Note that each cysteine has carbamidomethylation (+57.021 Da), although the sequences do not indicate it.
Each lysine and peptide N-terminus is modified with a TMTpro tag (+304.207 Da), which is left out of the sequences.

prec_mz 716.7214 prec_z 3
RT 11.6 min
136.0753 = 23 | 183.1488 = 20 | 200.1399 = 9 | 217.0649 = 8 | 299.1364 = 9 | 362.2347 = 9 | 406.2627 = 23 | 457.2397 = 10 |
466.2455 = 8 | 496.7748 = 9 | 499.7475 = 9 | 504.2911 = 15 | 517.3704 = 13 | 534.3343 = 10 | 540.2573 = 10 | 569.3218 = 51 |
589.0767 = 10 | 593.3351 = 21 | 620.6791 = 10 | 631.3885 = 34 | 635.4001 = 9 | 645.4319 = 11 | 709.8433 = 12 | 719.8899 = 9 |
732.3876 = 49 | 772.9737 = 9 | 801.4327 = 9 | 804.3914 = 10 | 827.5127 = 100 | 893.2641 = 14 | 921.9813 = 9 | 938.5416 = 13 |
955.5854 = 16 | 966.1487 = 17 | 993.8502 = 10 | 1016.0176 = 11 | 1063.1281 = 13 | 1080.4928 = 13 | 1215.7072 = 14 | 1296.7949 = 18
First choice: TYYM[Oxidation]SGGLQPVPIVFR
Estimated probability: 0.99
Mods: oxidation on M4
Elemental formula: C94[13C]7H155N21[15N]2O26S
Monoisotopic mass: 2147.1410 Da
Mass error: +0.6 ppm
Matched intensity: 47%
Protein: Pyruvate dehydrogenase E1 component subunit beta, mitochondrial (PDHB, P11177)
Neutral mass: 2147.142 Da
Ions assigned: 136.0753 -> imm. Y, 406.2627 -> b1, 534.3343 -> y4, 569.3218 -> b2, 631.3885 -> y5, 732.3876 -> b3, 827.5127 -> y7, 938.5416 -> y8-NH3, 1080.4928 -> b7

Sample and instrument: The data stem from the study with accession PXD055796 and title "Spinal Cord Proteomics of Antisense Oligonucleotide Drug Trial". The sample originates from Homo sapiens. Experimental condition: run type: fraction series; material: spinal cord tissue; extract: high-pH reversed-phase peptide fraction; fraction: 28. Protease used: trypsin. For these measurements the instrument was Orbitrap Astral and fragmentation was done by HCD.